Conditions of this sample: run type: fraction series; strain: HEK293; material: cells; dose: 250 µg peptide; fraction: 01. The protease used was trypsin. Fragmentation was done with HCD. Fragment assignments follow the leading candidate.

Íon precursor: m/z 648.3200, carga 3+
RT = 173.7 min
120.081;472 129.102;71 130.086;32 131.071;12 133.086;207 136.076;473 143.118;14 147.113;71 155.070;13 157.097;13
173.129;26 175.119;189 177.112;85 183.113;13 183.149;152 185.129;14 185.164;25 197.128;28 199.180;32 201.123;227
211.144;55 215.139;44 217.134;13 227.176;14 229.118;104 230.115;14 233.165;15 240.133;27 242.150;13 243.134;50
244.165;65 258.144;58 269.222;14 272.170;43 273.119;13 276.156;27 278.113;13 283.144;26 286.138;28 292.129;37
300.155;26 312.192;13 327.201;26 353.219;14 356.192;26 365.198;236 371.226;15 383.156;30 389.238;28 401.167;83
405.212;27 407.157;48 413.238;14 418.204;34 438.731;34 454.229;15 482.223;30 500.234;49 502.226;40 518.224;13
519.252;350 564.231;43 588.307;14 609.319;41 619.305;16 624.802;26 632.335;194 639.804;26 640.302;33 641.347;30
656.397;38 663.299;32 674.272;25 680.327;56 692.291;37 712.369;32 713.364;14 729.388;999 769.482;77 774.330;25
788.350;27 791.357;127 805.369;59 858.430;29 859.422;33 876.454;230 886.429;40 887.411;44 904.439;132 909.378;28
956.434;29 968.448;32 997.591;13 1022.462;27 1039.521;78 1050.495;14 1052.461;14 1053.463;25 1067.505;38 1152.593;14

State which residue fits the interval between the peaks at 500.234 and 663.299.
The residue mass of tyrosine (Y) is 163.063, which matches the gap of 163.065.

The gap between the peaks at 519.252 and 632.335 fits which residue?
A gap of 113.083 fits leucine or isoleucine (L/I), residue mass 113.084.

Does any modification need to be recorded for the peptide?
Yes, it has deamidation on N2.

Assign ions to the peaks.
y1 +R at 175.119, y3 +QD at 418.204, y4 +T at 519.252, y5 +I at 632.335, y6 +P at 729.388, y6^2+ at 365.198, y7 +F at 876.454, y7^2+ at 438.731, y8 +Y at 1039.521, b5 at 500.234, b6 +Y at 663.299, b7 +Q at 791.357, b8 +L at 904.439, b9 +Y at 1067.505, y2-NH3 at 273.119, y4-NH3 at 502.226, y6-H2O^2+ at 356.192, y7-NH3 at 859.422, y11-H2O^2+ at 713.364, b5-H2O at 482.223, b7-NH3 at 774.330, b8-H2O at 886.429, b8-NH3 at 887.411, internal PI-CO at 183.149, internal IT-H2O at 197.128, internal ID-CO at 201.123, internal PI at 211.144, internal IT at 215.139, internal ID at 229.118, internal TQ at 230.115, internal QL at 242.150, internal N[Deamidated]GI at 286.138, internal YQ at 292.129, internal PIT at 312.192, internal N[Deamidated]GID at 401.167, internal YQL at 405.212, internal DYQ at 407.157, immonium F at 120.081, immonium Y at 136.076

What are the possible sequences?
VN[Deamidated]GIDYQLYFPITQDR
P(correct): 0.99